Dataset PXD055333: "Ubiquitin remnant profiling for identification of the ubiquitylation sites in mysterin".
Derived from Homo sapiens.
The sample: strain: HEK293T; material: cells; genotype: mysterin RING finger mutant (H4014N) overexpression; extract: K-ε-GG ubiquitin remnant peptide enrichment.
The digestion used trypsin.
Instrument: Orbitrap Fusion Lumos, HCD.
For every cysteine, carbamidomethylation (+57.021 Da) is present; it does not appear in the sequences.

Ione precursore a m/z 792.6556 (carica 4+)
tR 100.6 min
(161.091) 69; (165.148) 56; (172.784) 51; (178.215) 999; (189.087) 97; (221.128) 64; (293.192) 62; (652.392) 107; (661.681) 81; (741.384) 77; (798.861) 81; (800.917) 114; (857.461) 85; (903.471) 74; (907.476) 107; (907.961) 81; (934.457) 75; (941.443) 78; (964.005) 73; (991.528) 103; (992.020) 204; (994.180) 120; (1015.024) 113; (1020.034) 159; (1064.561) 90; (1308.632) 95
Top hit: STPSSK[GG]LEGQGPATLYQEVDEAIHQLVR
Probability correct: 0.60
Competing matches: anything else, 0.40
Measured neutral mass: 3166.593 Da
Fragment ions:
(161.091) 69 (a2); (165.148) 56 (none); (172.784) 51 (none); (178.215) 999 (none); (189.087) 97 (b2); (221.128) 64 (none); (293.192) 62 (none); (652.392) 107 (y5); (661.681) 81 (none); (741.384) 77 (none); (798.861) 81 (none); (800.917) 114 (none); (857.461) 85 (none); (903.471) 74 (y23^3+); (907.476) 107 (y15^2+); (907.961) 81 (none); (934.457) 75 (none); (941.443) 78 (none); (964.005) 73 (none); (991.528) 103 (y17^2+); (992.020) 204 (none); (994.180) 120 (none); (1015.024) 113 (none); (1020.034) 159 (y18^2+); (1064.561) 90 (none); (1308.632) 95 (none)